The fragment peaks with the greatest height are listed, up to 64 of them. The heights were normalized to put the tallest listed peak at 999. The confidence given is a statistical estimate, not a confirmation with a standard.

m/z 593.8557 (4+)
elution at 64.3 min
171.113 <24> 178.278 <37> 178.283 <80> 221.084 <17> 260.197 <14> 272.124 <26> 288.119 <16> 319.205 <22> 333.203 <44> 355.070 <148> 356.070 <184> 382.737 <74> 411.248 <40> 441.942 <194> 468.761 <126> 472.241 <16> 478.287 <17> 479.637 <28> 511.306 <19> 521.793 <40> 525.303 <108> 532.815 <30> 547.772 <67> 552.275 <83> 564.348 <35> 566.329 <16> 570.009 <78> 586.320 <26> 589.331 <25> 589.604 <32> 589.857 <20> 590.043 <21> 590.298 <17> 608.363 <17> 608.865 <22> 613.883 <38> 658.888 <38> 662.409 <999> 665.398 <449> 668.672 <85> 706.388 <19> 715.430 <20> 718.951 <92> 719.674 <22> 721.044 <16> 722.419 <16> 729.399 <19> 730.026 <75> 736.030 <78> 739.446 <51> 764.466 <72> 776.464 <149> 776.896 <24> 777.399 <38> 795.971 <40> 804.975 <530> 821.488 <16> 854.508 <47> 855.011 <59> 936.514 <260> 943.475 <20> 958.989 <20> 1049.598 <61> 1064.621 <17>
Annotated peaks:
- y2 +IK, 260.197
- y10^2, 564.348
- y11^2 +V, 613.883
- y12^2 +P, 662.409
- y12^3, 441.942
- y13^2 +L, 718.951
- y13^3, 479.637
- y14^2 +D, 776.464
- y15^2 +G, 804.975
- y16^2 +V, 854.508
- y16^3, 570.009
- b7, 665.398
- b7^2, 333.203
- b8 +V, 764.466
- b8^2, 382.737
- b9 +G, 821.488
- b9^2, 411.248
- b10 +D, 936.514
- b10^2, 468.761
- b11 +L, 1049.598
- b11^2, 525.303
- y15-18^2, 795.971
- parent-17^4, 589.604
- int(AV), 171.113
- int(VGD), 272.124
- parent-17^4 isotope, 589.857
- y16^2 isotope, 855.011
Candidate: TGPKPIAVGDLPVSVRGLVQQIK, 90%
Modifications: none
Formula: C107H186N30O30
Calculated monoisotopic mass: 2371.3951 Da
Error: -0.6 ppm
Share of listed intensity explained: 71%
Source protein: Probable 6-phospho-beta-glucosidase (licH, P46320)
Position in protein: 362-384
Organism: Bacillus subtilis
Residues whose order the peaks leave open: T1-A7, S14-Q21, I22-K23

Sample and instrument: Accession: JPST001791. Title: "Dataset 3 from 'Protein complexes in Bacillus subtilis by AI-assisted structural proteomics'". Sample organism: Bacillus subtilis subsp. subtilis str. 168. Experimental condition: strain: 168; material: cells, soluble proteome; treatment: in-cell crosslinking with DSSO; extract: crosslinked peptides enriched by cation exchange and size exclusion chromatography. Enzymatic digestion was performed using trypsin. Note that the instrument was Orbitrap Fusion Lumos.